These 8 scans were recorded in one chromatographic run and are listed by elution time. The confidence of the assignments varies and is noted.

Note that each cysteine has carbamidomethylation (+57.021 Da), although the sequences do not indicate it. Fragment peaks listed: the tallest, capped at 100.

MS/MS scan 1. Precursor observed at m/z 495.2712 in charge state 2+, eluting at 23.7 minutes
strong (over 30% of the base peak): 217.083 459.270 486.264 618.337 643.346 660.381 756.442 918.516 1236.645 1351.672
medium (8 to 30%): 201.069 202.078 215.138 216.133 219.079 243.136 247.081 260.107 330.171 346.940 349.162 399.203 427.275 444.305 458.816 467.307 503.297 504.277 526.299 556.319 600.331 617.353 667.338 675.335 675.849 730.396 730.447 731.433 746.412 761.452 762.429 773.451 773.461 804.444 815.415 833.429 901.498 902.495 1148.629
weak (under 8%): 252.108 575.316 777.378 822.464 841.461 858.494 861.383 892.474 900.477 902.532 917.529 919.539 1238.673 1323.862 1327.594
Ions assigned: nothing assigned
Peptide call: no confident match
Measured neutral mass: 988.528 Da

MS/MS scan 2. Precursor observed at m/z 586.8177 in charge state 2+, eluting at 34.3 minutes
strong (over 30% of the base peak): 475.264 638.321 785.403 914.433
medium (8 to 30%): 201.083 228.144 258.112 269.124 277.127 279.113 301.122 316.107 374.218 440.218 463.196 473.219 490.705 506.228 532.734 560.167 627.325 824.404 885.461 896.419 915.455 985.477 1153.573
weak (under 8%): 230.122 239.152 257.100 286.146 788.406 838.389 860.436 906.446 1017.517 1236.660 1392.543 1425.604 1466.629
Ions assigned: nothing assigned
Peptide call: none found
Measured neutral mass: 1171.621 Da

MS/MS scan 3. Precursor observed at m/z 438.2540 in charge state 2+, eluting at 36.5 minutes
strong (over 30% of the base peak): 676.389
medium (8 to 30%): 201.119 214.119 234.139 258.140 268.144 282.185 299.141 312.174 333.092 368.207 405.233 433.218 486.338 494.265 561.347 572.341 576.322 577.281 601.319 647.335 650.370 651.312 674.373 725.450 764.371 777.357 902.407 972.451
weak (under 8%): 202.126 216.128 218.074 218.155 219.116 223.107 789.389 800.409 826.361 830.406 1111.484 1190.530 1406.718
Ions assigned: nothing assigned
Peptide call: no reliable match
Measured neutral mass: 874.493 Da

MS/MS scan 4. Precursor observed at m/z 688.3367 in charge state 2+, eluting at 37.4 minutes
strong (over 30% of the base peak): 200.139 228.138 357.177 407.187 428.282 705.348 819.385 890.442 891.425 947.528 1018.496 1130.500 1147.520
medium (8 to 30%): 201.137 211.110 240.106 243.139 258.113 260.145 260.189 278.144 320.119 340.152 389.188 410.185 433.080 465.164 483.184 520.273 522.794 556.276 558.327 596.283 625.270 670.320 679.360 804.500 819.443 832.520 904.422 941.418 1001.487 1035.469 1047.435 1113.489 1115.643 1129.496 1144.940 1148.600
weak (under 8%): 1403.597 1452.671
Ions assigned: nothing assigned
Peptide call: unassigned
Measured neutral mass: 1374.659 Da

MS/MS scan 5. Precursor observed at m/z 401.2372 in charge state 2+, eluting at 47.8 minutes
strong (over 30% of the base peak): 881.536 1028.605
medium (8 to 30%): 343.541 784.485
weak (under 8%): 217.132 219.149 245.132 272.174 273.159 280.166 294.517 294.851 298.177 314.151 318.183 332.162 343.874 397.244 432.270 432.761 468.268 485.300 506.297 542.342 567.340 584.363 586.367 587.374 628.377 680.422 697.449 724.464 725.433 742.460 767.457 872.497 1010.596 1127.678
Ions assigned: nothing assigned
Peptide call: unidentified
Measured neutral mass: 800.460 Da

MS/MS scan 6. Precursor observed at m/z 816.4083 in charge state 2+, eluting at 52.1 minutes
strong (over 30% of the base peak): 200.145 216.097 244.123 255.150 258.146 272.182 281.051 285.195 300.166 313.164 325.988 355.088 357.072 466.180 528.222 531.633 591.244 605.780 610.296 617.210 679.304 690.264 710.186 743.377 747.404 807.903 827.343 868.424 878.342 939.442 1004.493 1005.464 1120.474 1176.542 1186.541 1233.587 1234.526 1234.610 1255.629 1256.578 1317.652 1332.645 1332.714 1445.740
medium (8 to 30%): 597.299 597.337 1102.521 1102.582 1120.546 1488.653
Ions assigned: nothing assigned
Peptide call: no peptide assigned
Measured neutral mass: 1630.802 Da

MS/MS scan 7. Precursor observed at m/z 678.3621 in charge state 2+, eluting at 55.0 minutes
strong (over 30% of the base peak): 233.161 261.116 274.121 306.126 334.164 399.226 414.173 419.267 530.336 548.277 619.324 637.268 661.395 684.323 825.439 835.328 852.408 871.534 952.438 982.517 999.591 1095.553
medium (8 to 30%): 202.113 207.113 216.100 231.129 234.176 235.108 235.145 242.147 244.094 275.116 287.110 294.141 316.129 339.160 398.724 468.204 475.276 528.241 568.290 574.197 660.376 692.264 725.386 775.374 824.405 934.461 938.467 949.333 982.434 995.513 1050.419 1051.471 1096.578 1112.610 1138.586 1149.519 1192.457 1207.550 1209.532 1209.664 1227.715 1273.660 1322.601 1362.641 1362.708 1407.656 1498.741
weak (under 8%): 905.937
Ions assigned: nothing assigned
Peptide call: no peptide assigned
Measured neutral mass: 1354.710 Da

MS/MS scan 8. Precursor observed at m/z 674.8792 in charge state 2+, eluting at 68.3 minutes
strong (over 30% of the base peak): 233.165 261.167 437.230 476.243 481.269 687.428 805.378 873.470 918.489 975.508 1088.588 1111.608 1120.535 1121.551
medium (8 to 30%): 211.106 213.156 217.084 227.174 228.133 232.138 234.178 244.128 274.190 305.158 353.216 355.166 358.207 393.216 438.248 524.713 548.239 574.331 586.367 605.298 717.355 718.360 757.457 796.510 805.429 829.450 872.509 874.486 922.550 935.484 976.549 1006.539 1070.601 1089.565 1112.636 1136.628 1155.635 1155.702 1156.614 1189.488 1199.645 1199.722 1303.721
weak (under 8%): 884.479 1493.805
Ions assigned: y4+ = 476.243 | y5+ +E = 605.298 | y6+ +L = 718.360 | y8+ +LS = 918.489 | y9+ +G = 975.508 | y10+ +L = 1088.588 | y10-H2O+ = 1070.601 | a2+ = 233.165
Peptide call: FLLGLSLESNQK (prob. 65%) or FILGLSLESNQK (prob. 20%) or none of these (prob. 15%)
Measured neutral mass: 1347.744 Da

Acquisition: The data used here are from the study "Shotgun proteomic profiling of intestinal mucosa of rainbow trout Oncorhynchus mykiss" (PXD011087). Derived from Oncorhynchus mykiss. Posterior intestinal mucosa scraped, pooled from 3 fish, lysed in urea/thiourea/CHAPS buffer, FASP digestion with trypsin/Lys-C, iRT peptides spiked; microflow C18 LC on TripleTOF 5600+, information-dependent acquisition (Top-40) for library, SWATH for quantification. Conditions of this sample: material: posterior intestinal mucosa; treatment: mock exposure (sterile tryptic soya broth); time: 3 days post exposure; extract: FASP tryptic digest. Enzyme: trypsin. Measured on TripleTOF 5600.